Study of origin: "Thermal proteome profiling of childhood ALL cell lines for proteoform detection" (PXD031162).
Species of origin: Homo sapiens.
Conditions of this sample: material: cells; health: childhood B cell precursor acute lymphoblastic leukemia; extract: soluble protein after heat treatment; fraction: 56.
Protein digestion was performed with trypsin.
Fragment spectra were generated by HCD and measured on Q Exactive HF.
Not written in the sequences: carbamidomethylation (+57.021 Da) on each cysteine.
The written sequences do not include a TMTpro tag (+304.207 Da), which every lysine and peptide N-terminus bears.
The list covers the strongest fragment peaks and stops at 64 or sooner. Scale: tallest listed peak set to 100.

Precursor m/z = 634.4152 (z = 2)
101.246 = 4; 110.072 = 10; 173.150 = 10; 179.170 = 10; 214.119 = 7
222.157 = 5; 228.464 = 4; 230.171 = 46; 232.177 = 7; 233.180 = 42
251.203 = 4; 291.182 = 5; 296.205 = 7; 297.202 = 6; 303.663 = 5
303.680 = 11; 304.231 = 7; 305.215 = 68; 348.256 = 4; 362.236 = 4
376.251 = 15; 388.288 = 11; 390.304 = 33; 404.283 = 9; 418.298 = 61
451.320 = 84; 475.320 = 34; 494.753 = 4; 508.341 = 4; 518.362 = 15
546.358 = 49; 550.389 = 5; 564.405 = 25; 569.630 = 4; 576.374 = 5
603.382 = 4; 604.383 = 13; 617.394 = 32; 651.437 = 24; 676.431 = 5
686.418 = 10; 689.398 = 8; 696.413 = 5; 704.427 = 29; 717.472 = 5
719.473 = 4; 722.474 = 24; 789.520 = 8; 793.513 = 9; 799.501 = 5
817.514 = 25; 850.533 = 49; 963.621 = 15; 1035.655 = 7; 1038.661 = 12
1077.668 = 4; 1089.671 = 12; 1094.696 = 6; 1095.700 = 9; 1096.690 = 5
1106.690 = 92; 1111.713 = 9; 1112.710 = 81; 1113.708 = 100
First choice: LGAASLK
Est. probability: 99%
Elemental formula: C45[13C]14H104N10[15N]4O15
Mass error: +0.1 ppm
Explained intensity: 48%
Backbone bonds with an ion: 6 of 6
From protein: Pre-mRNA-splicing factor ATP-dependent RNA helicase DHX16 (DHX16, O60231)
Taxon: Homo sapiens
Order not shown by the fragments: none
Assignments: 451.320 = y1; 564.405 = y2; 651.437 = y3; 722.474 = y4; 793.513 = y5; 850.533 = y6; 418.298 = b1; 475.320 = b2; 546.358 = b3; 617.394 = b4; 704.427 = b5; 817.514 = b6; 686.418 = b5-H2O; 799.501 = b6-H2O; 390.304 = a1; 518.362 = a3; 676.431 = a5; 789.520 = a6; 305.215 = cleaved tag